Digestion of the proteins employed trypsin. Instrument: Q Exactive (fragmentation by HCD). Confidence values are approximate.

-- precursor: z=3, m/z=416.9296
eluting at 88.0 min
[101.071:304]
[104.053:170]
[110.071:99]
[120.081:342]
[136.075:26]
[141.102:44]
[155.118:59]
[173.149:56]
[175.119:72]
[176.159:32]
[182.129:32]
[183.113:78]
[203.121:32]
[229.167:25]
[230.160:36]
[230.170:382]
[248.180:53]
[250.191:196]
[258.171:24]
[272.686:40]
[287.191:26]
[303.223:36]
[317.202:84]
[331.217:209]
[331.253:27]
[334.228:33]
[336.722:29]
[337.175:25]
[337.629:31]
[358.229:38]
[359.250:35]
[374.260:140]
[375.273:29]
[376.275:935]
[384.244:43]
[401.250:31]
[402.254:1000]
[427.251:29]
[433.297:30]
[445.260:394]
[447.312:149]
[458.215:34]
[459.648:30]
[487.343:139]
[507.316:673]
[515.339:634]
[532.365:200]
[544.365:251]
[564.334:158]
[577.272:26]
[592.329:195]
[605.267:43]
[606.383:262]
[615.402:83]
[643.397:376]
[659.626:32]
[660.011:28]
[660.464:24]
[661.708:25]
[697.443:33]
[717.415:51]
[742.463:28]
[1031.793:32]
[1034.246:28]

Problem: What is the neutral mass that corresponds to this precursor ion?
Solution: The calculation (m/z − 1.00728) × 3 returns 1247.767 Da.

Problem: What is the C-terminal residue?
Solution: It is lysine (K).

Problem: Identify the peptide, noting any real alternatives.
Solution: [TMT6plex]-TALQVMK[TMT6plex] 99%

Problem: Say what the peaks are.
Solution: 376.275 = y1, 507.316 = y2, 606.383 = y3, 331.217 = b1, 402.254 = b2, 515.339 = b3, 643.397 = b4, 742.463 = b5, 359.250 = y1-NH3, 717.415 = y4-NH3, 384.244 = b2-H2O, 303.223 = a1, 374.260 = a2, 487.343 = a3, 615.402 = a4, 101.071 = imm(Q), 104.053 = imm(M), 230.170 = cleaved tag